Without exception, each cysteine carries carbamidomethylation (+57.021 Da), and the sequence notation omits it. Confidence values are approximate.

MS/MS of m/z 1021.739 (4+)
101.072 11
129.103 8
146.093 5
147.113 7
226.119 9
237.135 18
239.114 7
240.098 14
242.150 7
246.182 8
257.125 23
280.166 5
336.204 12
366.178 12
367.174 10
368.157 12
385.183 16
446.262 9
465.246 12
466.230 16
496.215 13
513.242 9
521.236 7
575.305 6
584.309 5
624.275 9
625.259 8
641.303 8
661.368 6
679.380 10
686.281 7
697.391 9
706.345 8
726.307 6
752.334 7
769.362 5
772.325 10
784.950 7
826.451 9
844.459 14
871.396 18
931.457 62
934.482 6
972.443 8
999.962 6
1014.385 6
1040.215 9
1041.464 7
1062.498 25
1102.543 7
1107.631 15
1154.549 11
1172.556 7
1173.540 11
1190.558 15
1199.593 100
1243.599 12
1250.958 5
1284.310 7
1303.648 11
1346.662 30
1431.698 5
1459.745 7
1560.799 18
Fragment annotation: y1 at 147.113 | y2 at 246.182 | y4 at 446.262 | y5 at 575.305 | y6 at 706.345 | y8 at 931.457 | y8++ at 466.230 | y9 at 1062.498 | y10 at 1190.558 | y11 at 1303.648 | y12 at 1431.698 | b3 at 367.174 | b4 at 496.215 | b5 at 625.259 | b6 at 772.325 | b7 at 871.396 | b8 at 972.443 | b10 at 1172.556 | b11 at 1243.599 | y1-H2O at 129.103 | y10-NH3 at 1173.540 | b4-NH3++ at 240.098 | b9-H2O at 1041.464 | b9-H2O++ at 521.236 | b10-H2O at 1154.549 | int QQQ at 385.183 | int QQQQ at 513.242 | int PQMEAE at 686.281 | immonium Q at 101.072
Top hit: TQHEEFVTSLAQQQQQQQQQQQQLQMPQMEAEVK via the M+1 peak
P(correct): 0.90
Modifications: none; Molecular formula: C170H272N52O61S2; Calculated monoisotopic mass: 4081.9222 Da; Share of listed intensity explained: 45%; Bonds covered: 18 of 33; Protein: Calcium homeostasis endoplasmic reticulum protein (CHERP, Q8IWX8); Protein's organism: Homo sapiens; Observed mass: 4082.927 Da (M+1 peak); Residues the ladder does not order: T1-H3, S9-L10, P27-Q28, A31-E32

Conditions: The sample material stems from Homo sapiens. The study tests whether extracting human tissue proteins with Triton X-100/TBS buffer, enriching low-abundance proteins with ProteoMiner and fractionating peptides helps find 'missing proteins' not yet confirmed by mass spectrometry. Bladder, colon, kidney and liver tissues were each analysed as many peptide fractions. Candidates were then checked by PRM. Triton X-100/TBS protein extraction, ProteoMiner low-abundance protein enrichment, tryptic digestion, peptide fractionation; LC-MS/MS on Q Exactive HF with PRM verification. Conditions of this sample: material: bladder tissue; method: LC-MS/MS, Q Exactive HF. Protease: trypsin. The fragmentation method was HCD.